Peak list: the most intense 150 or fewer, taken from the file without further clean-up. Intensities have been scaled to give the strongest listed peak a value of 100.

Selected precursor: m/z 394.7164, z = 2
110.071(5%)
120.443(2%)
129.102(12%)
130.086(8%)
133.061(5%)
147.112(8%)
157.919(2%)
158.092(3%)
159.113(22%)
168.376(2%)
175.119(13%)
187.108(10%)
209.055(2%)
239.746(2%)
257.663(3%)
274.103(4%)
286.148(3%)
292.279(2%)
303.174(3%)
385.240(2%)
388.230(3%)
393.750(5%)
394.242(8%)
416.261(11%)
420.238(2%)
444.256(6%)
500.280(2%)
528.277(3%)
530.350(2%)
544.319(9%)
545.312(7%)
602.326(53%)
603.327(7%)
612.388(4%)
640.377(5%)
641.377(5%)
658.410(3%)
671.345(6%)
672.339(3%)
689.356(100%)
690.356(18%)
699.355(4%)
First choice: VSGELQR (confident, 99%)
Mods: none
Calculated mass: 787.4188 Da
Matched intensity: 67%
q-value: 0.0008
Protein match: 14 kDa phosphohistidine phosphatase (Phpt1, Q9DAK9)
Location: 59-65
Species: Mus musculus
Measured neutral mass: 787.418 Da
Identified fragments: 158.092 is y1-NH3+; 159.113 is a2+; 175.119 is y1+; 187.108 is b2+; 274.103 is internal SGE; 286.148 is y2-NH3+; 303.174 is y2+; 416.261 is y3+; 528.277 is y4-NH3+; 602.326 is y5+; 603.327 is y5+ isotope; 671.345 is y6-H2O+; 689.356 is y6+; 690.356 is y6+ isotope

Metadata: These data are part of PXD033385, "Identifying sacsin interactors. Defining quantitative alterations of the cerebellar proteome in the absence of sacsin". The study covers Homo sapiens and Mus musculus. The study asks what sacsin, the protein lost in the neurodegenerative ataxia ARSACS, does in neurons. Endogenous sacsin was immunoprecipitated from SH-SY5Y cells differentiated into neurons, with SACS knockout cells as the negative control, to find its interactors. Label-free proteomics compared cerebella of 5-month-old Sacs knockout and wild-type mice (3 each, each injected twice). Sample conditions: strain: C57BL/6; material: cerebellum; genotype: Sacs knockout; extract: whole tissue lysate (8 M urea); method: Orbitrap Exploris 480. Proteins were cut into peptides with trypsin. The fragments were produced by HCD.